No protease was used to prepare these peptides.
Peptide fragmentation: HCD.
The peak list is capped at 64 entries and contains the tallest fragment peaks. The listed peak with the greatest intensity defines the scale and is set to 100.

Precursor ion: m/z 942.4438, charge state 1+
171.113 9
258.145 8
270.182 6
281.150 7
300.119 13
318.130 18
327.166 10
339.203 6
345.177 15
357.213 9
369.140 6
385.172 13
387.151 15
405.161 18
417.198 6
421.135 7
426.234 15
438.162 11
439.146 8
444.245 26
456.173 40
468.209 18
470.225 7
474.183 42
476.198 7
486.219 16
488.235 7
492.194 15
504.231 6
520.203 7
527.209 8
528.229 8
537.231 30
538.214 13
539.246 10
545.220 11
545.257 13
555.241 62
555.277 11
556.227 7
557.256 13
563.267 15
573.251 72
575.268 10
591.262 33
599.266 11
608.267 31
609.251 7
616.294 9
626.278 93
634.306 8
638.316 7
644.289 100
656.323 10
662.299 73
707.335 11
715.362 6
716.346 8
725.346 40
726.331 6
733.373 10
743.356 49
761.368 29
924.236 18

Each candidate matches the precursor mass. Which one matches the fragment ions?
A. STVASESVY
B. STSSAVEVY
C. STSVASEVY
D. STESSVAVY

D = STESSVAVY. b and y ions with a match: 4 for A, 3 for B, 3 for C and 7 for D.

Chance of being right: 0.99
Interpreted peaks: 258.145 [int(SVA)] | 270.182 [int(VAV)] | 281.150 [y2] | 318.130 [b3] | 345.177 [int(SSVA)] | 357.213 [int(SVAV)] | 387.151 [b4-H2O] | 405.161 [b4] | 474.183 [b5-H2O] | 492.194 [b5] | 563.267 [a6] | 573.251 [b6-H2O] | 591.262 [b6] | 634.306 [a7] | 644.289 [b7-H2O] | 662.299 [b7] | 733.373 [a8] | 743.356 [b8-H2O] | 761.368 [b8]